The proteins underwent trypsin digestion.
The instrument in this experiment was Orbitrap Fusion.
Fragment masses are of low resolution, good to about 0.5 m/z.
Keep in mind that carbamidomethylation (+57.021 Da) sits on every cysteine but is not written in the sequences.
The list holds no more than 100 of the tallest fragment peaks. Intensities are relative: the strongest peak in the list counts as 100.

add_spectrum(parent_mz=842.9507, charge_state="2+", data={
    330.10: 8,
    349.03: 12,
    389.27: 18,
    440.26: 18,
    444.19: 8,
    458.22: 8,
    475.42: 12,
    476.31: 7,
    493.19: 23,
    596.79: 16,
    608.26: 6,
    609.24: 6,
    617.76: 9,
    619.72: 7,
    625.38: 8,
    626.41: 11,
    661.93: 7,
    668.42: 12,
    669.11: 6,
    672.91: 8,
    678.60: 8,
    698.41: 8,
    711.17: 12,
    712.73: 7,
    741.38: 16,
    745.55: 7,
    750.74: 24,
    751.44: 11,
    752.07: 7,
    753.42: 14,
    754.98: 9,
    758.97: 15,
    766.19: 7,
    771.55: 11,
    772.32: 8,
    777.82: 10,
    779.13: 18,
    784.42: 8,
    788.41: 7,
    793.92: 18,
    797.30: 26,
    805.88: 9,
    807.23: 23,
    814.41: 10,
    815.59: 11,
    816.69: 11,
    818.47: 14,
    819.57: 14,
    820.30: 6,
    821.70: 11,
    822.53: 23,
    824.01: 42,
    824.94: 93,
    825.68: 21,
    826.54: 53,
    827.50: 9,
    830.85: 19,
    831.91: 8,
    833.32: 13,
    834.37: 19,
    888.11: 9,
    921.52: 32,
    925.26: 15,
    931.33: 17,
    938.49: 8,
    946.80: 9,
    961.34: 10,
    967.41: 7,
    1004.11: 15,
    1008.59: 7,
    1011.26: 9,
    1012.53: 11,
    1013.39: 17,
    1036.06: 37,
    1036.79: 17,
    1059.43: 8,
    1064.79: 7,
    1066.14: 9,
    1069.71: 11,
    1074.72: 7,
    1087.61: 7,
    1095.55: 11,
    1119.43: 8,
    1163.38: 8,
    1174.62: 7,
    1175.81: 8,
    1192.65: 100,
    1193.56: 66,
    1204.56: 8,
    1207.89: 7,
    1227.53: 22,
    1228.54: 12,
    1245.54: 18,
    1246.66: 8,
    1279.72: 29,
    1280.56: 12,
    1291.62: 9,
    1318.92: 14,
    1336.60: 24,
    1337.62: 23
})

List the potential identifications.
{"NAYGSPSSPLLSAPPVK": "firm, 99%"}

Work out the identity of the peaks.
b3 = 349.03; y4 = 440.26; b5 = 493.19; y12++ = 596.79; y9 = 921.52; y10 = 1008.59; a11 = 1059.43; b11 = 1087.61; y11 = 1095.55; y12 = 1192.65; y12 isotope = 1193.56; b13-H2O = 1227.53; b13 = 1245.54; b13 isotope = 1246.66; y13 = 1279.72; y13 isotope = 1280.56; y14 = 1336.60; y14 isotope = 1337.62

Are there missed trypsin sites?
Missed cleavages: none.

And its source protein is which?
Thylakoid lumenal protein TL20.3, chloroplastic (KP509_20G040100, A0A8T2SHX8), residues 260 to 276.

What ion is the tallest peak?
The annotation at m/z 1192.65 is y12, which stands for the last 12 residues (PSSPLLSAPPVK), charge 1+.

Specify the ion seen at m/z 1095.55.
mz=1095.55; ion=y11; description=the last 11 residues (SSPLLSAPPVK), charge 1+